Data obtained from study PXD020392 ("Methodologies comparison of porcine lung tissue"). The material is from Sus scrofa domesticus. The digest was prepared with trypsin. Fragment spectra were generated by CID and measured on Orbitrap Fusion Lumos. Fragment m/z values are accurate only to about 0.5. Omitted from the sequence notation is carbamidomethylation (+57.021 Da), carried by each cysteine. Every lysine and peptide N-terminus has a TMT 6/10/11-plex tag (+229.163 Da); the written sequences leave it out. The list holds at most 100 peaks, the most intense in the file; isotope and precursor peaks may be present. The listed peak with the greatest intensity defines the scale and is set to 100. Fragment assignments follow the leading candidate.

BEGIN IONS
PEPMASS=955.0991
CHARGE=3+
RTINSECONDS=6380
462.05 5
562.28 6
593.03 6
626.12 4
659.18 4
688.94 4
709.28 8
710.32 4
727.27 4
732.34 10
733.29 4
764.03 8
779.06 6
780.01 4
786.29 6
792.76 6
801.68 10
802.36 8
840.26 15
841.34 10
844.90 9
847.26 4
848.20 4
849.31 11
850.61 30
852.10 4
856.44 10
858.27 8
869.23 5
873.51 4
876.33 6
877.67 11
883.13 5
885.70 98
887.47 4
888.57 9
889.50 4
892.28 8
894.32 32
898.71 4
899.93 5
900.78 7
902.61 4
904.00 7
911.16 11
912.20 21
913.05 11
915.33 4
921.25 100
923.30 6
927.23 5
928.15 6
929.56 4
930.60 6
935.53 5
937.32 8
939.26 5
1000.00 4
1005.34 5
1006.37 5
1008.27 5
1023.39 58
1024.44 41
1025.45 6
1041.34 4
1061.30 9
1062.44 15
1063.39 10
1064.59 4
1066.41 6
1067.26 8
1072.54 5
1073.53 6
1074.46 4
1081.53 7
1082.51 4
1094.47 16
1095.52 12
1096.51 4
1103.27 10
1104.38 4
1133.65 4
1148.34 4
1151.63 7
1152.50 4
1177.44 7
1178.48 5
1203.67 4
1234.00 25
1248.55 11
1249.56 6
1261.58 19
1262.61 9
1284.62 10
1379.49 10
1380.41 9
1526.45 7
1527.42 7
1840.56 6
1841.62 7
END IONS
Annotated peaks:
ion	m/z
b14^2	921.25
b13^2	885.70
y9	1023.39
y9+i	1024.44
b20^2	1234.00
y10	1094.47
b7	1062.44
y10+i	1095.52
b9	1248.55
b10	1379.49
b18^2	1103.27
b7+i	1063.39
b10+i	1380.41
b11^2	764.03
b8	1177.44
b9+i	1249.56
b13-H2O^2	876.33
b5	786.29
b8+i	1178.48
y5	659.18
Proposed peptide: NPTDEYLDAMM(ox)NEAPGPINFTMF 0.65; else NPTDEYLDAM(ox)MNEAPGPINFTMF 0.25
The site of the modification is ambiguous.